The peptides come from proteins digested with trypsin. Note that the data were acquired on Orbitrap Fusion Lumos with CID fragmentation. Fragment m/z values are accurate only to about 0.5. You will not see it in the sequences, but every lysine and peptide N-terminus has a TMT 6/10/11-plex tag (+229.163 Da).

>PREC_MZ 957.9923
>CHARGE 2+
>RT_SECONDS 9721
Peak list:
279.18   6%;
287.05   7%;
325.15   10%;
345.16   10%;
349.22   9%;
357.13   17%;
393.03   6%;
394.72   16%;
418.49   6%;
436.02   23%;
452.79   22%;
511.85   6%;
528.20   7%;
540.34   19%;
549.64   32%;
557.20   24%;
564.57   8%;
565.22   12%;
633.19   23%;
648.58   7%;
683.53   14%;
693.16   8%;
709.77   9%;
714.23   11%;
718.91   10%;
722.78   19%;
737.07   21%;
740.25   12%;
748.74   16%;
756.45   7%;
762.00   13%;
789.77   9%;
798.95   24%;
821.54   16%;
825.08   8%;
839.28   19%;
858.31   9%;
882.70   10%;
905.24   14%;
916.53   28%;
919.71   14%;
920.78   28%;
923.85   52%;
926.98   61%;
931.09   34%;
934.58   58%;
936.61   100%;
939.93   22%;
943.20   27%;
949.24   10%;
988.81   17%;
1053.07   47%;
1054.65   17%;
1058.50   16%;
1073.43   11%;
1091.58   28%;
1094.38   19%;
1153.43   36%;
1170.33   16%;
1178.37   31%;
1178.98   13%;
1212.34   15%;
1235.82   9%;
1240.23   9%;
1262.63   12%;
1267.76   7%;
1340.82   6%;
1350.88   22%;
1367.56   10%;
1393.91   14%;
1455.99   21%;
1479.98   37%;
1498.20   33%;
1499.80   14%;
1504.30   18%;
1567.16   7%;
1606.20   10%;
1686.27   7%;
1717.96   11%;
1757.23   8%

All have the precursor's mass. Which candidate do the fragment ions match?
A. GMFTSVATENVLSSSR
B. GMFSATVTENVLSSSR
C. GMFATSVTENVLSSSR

C, GMFATSVTENVLSSSR. Series b and y, matched ions: 15 for A, 16 for B and 18 for C.

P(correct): 99%
Peak identities:
- 287.05: b1
- 349.22: y3
- 549.64: y5
- 565.22: b3
- 648.58: y6
- 923.85: b7
- 949.24: p-18(2+)
- 1091.58: y10
- 1153.43: b9
- 1178.37: y11
- 1262.63: y12-17
- 1267.76: b10
- 1350.88: y13
- 1479.98: b12
- 1498.20: y14
- 1567.16: b13